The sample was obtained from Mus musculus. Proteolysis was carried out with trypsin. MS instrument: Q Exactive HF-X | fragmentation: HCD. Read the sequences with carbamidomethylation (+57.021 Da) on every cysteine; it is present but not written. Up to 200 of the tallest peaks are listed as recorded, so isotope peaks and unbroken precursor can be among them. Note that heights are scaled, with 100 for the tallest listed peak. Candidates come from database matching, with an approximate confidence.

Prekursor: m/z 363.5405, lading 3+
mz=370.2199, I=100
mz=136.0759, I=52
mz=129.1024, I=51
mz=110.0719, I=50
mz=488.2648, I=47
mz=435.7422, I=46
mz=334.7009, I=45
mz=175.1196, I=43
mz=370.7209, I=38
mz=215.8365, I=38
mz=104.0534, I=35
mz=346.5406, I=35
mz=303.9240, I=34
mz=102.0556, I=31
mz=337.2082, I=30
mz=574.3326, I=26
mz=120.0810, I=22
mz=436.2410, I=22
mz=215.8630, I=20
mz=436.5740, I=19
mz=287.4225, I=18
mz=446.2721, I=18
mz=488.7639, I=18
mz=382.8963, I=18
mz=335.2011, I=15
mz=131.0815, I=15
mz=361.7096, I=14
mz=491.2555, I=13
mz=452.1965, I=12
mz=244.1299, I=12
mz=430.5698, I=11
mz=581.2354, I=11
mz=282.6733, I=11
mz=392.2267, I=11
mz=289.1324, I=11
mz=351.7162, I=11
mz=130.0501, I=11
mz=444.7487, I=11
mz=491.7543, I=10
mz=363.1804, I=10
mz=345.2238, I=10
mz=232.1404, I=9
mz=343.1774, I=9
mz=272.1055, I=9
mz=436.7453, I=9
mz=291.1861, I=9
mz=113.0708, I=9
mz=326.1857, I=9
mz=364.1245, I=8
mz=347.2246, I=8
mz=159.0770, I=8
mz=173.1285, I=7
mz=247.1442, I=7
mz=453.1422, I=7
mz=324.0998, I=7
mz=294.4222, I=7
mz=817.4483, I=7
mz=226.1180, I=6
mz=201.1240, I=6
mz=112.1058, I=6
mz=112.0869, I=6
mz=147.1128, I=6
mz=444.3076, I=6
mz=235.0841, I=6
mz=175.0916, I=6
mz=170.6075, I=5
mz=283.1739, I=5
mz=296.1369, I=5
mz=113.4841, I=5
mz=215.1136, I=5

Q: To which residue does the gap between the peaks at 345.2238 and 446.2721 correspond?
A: The spacing of 101.0483 matches threonine (T), whose residue mass is 101.0477.

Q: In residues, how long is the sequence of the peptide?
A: It has 10 residues.

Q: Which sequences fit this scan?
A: ISADKQTLGR 0.99

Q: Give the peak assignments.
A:
175.1196 → y1
232.1404 → y2
345.2238 → y3
446.2721 → y4
574.3326 → y5
351.7162 → y6++
817.4483 → y7
444.7487 → y8++
488.2648 → y9++
201.1240 → b2
215.1136 → y2-NH3
435.7422 → y8-H2O++
173.1285 → a2
112.0869 → immonium R-NH3
436.2410 → y8-H2O++ iso1
436.7453 → y8-H2O++ iso2
488.7639 → y9++ iso1

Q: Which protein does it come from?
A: Complement C1r-A subcomponent (C1ra, Q8CG16), residues 77 to 86 (shared; other genes: 1).

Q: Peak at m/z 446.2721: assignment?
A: The identity of the m/z 446.2721 peak is y4: the last 4 residues (TLGR), charge 1+.

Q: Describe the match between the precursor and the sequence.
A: Theory gives m/z 363.5401; the error is then +1.0 ppm.